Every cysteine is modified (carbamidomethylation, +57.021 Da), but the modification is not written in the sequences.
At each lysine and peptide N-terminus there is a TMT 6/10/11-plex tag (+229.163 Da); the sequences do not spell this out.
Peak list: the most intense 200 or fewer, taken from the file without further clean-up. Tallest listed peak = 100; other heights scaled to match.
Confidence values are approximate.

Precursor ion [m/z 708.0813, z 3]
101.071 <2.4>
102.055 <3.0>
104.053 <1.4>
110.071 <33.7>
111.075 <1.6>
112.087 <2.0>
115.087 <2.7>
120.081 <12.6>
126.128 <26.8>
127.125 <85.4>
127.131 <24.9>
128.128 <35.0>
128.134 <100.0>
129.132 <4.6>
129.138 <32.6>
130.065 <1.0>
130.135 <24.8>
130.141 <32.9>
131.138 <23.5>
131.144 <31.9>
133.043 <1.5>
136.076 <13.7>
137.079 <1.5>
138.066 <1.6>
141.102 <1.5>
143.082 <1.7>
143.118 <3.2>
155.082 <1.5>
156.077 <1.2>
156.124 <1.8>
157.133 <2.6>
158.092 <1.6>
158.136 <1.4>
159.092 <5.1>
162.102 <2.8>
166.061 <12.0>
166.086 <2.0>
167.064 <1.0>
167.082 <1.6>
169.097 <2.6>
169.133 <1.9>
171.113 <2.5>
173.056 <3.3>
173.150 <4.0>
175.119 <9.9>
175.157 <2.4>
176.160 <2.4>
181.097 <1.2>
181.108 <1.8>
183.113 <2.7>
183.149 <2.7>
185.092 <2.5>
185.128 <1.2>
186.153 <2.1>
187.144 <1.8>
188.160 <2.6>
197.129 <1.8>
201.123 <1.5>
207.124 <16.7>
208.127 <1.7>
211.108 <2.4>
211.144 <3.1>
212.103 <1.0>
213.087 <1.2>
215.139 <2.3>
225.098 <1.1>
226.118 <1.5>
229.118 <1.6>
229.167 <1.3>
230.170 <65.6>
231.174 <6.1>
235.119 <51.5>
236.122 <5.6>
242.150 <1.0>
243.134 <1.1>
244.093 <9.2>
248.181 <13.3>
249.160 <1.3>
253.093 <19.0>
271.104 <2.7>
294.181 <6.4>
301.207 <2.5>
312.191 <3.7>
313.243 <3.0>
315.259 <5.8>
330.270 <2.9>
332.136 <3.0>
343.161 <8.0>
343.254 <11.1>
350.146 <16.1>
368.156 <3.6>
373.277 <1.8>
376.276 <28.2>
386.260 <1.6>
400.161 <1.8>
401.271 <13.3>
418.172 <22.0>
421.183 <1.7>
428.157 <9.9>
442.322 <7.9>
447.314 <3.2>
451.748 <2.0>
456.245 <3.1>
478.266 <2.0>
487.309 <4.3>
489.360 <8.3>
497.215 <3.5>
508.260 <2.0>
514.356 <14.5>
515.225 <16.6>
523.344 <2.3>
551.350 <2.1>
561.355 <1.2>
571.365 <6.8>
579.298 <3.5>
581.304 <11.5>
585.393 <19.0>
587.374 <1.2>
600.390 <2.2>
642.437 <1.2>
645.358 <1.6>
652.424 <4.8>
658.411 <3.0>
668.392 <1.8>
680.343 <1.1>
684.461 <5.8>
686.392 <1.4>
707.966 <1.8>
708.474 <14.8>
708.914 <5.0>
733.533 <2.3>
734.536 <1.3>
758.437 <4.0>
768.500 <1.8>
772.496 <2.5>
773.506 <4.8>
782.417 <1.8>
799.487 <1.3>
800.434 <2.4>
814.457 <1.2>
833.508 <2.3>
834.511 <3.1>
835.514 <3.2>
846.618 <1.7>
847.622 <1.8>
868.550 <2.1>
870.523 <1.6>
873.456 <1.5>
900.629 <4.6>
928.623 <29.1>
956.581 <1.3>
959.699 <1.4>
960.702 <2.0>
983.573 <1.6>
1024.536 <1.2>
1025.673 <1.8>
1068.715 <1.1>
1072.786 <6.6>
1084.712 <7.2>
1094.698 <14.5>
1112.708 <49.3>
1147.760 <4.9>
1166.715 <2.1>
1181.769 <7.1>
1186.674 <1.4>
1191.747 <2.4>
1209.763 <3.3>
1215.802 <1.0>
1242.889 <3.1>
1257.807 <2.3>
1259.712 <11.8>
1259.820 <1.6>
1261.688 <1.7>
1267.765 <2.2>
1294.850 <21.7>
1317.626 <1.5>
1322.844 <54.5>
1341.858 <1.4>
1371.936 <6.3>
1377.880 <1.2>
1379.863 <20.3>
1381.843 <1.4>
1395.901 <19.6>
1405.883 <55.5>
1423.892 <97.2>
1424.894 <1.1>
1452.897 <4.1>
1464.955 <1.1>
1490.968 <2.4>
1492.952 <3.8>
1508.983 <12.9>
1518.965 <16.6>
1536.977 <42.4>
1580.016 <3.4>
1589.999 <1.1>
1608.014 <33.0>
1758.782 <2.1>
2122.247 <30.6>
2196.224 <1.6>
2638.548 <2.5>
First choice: LVEKPSPLTLAPHDF (confidence 99%)
Chemical formula: C94[13C]8H162N20[15N]2O26
Mass error: -0.9 ppm
Explained intensity: 72%
From protein: Coatomer subunit beta (COPB1, P53618)
Peaks accounted for: 166.086 = y1 | 418.172 = y3 | 515.225 = y4 | 343.254 = b1 | 442.322 = b2 | 571.365 = b3 | 928.623 = b4 | 1025.673 = b5 | 1112.708 = b6 | 1209.763 = b7 | 1322.844 = b8 | 1423.892 = b9 | 1536.977 = b10 | 1608.014 = b11 | 400.161 = y3-H2O | 497.215 = y4-H2O | 1094.698 = b6-H2O | 1191.747 = b7-H2O | 1405.883 = b9-H2O | 1518.965 = b10-H2O | 1589.999 = b11-H2O | 315.259 = a1 | 900.629 = a4 | 1084.712 = a6 | 1181.769 = a7 | 1294.850 = a8 | 1395.901 = a9 | 1508.983 = a10 | 1580.016 = a11 | 141.102 = AP-CO internal | 157.133 = LA-CO internal | 167.082 = PS-H2O internal | 169.097 = AP internal | 183.149 = PL-CO internal | 185.092 = PS internal | 185.128 = LA internal | 187.144 = LT-CO internal | 197.129 = LT-H2O internal | 201.123 = VE-CO internal | 207.124 = PH-CO internal | 211.108 = VE-H2O internal | 211.144 = PL internal | 215.139 = LT internal | 225.098 = HD-CO internal | 229.118 = VE internal | 235.119 = PH internal | 253.093 = HD internal | 294.181 = PLT-H2O internal | 312.191 = PLT internal | 350.146 = PHD internal | 421.183 = APHD internal | 487.309 = EK internal | 102.055 = Imm-E | 110.071 = Imm-H | 120.081 = Imm-F | 230.170 = tag ion | 126.128 = tag reporter | 127.125 = tag reporter | 127.131 = tag reporter | 128.128 = tag reporter | 128.134 = tag reporter | 129.132 = tag reporter | 129.138 = tag reporter | 130.135 = tag reporter | 130.141 = tag reporter | 131.138 = tag reporter | 131.144 = tag reporter | 111.075 = Imm-H+i | 208.127 = PH-CO internal+i | 231.174 = tag ion+i | 236.122 = PH internal+i | 1424.894 = b9+i

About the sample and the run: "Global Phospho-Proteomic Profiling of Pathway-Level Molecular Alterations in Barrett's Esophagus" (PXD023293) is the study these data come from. Source species: Homo sapiens. Sample details: material: esophageal biopsy; multiplexed: Barrett's esophagus, paired adjacent normal and non-Barrett's control biopsies. enzyme=trypsin. What were the spectra measured on? Q Exactive HF-X. The peak lists were processed by MaxQuant, which moves fragments of known charge to their 1+ m/z.